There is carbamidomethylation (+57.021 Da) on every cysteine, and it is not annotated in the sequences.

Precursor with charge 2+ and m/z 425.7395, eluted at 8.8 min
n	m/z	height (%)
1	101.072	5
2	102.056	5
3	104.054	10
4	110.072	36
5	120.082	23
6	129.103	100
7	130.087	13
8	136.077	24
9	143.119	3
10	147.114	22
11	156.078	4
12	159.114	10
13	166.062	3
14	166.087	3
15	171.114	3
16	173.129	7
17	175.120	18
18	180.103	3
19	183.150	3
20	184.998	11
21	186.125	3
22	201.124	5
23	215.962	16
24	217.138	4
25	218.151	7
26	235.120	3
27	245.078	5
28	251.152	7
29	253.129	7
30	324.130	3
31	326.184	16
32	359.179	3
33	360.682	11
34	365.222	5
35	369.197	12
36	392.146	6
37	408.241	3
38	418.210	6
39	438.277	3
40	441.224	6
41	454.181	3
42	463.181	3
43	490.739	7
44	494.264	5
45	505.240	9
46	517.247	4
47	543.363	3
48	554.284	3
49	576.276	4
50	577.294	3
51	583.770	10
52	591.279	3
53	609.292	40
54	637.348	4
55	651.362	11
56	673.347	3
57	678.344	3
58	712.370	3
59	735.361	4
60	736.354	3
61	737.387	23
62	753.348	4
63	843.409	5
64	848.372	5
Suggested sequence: KIFDEAK - 0.45 / IKFDEAK - 0.10 / none of these - 0.45
These differ by one swap of neighbours.
Precursor neutral mass: 849.464 Da
Marked peaks, taking the likeliest candidate:
y(1)	147.114
y(2)	218.151
y(5)	609.292
y(1)-H2O	129.103
y(1)-NH3	130.087
y(2)-NH3	201.124
y(5)-H2O	591.279
imm. E	102.056
imm. F	120.082

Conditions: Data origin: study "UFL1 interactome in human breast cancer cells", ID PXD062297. The sample analysed here came from Homo sapiens. Sample details: strain: MDA-MB-231; material: cells; genotype: stable expression of Flag-UFL1; treatment: MG132; anti-Flag pull-down of Flag-UFL1; time: 6 h MG132; extract: anti-Flag immunoprecipitate, in-gel tryptic digest. Protein cleavage by trypsin. The instrument in this experiment was Q Exactive; ions were fragmented by HCD.